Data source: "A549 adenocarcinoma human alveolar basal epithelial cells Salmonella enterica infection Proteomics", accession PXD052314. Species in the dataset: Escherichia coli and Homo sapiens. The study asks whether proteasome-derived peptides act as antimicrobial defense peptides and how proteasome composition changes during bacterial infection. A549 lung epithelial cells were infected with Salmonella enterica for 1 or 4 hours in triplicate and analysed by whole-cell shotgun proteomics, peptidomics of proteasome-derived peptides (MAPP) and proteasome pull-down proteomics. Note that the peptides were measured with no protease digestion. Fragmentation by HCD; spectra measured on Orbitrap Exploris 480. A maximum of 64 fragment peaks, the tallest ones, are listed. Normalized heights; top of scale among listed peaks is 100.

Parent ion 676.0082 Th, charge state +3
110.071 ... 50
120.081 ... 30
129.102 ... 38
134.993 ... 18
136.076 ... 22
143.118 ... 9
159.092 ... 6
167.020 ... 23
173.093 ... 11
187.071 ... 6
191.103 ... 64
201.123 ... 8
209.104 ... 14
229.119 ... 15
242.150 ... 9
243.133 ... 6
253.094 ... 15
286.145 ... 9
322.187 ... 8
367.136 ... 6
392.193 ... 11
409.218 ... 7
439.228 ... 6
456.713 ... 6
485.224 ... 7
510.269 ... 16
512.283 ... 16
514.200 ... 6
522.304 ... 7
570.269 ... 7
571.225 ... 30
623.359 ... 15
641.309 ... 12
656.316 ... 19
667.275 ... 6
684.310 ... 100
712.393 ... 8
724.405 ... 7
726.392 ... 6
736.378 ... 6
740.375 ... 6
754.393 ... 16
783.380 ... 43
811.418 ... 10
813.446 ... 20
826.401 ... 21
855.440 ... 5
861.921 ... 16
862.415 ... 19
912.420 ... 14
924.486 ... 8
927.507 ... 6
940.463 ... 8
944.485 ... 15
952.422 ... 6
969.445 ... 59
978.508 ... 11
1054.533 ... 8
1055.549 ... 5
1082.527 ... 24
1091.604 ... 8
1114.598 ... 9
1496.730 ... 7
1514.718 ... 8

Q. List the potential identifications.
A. HDNFGIVEGLMTTVHAITA [confident]

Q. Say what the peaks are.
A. 191.103 -> y2, 512.283 -> y5, 712.393 -> y7, 813.446 -> y8, 944.485 -> y9, 1114.598 -> y11, 253.094 -> b2, 367.136 -> b3, 514.200 -> b4, 571.225 -> b5, 684.310 -> b6, 783.380 -> b7, 392.193 -> b7++, 912.420 -> b8, 456.713 -> b8++, 969.445 -> b9, 485.224 -> b9++, 1082.527 -> b10, 1514.718 -> b14, 826.401 -> b15++, 861.921 -> b16++, 173.093 -> y2-H2O, 952.422 -> b9-NH3, 1496.730 -> b14-H2O, 656.316 -> a6, 1054.533 -> a10, 187.071 -> int EG, 201.123 -> int TV, 209.104 -> int HA, 229.119 -> int VE, 322.187 -> int HAI, 409.218 -> int TVHA, 439.228 -> int TTVH, 110.071 -> imm(H), 120.081 -> imm(F)

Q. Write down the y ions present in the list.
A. y2, y5, y7, y8, y9 and y11.

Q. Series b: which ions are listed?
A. b2, b3, b4, b5, b6, b7, b8, b9, b10, b14, b15 and b16.